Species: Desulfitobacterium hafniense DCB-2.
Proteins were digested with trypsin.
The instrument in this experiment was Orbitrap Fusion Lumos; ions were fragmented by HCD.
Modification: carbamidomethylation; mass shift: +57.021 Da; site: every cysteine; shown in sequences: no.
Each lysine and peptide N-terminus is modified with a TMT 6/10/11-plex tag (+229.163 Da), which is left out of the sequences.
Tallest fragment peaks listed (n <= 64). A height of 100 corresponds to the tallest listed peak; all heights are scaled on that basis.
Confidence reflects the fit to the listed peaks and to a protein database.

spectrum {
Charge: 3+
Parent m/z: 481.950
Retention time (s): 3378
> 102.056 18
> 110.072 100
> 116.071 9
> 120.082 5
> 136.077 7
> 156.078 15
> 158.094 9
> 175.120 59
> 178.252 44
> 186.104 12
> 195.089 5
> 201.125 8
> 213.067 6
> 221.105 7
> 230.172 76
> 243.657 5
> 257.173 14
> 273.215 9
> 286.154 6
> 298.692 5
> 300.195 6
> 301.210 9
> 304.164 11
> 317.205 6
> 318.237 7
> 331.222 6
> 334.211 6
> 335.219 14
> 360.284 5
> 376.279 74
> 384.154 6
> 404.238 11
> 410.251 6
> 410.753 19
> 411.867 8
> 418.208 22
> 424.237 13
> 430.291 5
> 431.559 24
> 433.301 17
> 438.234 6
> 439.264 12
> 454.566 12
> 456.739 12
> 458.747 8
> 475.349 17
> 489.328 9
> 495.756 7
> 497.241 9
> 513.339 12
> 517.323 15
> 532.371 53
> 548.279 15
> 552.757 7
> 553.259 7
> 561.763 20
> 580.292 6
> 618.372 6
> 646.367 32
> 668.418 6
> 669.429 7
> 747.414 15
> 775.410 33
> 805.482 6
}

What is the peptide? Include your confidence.
SSLEEHGVK
Confidence: very strong, 99%
Lower-ranked matches: nothing close

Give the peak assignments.
110.072	immonium H
230.172	intact tag
376.279	y1+
532.371	y3+
775.410	b5+
646.367	b4+
102.056	immonium E
475.349	y2+
747.414	a5+
517.323	b3+
335.219	y4++
456.739	b6++
404.238	b2+
489.328	a3+
669.429	y4+
618.372	a4+
317.205	b1+

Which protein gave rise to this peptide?
Metallophosphoesterase (Dhaf_1255, B8G197), residues 128 to 136.

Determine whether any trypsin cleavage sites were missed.
No, none.

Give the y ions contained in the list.
y1, y2, y3 and y4.